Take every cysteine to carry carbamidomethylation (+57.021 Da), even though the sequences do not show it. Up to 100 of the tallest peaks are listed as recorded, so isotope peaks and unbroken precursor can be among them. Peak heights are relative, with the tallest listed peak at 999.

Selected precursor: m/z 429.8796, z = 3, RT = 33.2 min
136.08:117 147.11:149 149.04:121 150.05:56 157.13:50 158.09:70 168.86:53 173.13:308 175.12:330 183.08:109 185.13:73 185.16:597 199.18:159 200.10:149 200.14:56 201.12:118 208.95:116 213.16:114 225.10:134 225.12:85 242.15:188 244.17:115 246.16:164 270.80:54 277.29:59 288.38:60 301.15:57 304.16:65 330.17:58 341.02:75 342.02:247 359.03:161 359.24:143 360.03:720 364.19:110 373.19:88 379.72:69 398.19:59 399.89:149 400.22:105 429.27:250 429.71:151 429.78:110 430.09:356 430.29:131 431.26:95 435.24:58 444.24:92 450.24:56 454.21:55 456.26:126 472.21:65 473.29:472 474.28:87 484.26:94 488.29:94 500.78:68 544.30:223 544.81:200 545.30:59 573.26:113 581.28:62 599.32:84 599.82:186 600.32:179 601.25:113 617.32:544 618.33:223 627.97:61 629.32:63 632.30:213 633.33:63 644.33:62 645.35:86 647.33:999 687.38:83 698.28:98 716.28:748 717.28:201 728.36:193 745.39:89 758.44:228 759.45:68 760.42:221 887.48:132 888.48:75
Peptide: ERDAEDVNLAR, probability 99%
Mods: none
Precursor error: -3.5 ppm
Backbone bonds with an ion: 7 of 10
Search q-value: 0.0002
Species: Cricetulus griseus
Order not fixed by the main ion series: E1-A4
Fragment assignments:
- 175.12: y1
- 246.16: y2
- 359.24: y3
- 473.29: y4
- 687.38: y6
- 472.21: b4
- 601.25: b5
- 716.28: b6
- 158.09: y1-NH3
- 454.21: b4-H2O
- 698.28: b6-H2O
- 573.26: a5
- 717.28: b6 isotope

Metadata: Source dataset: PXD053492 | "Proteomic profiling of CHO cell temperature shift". Organism of origin: Cricetulus griseus. Cleavage enzyme: trypsin. Instrument used: Orbitrap Eclipse. Fragmentation used: HCD.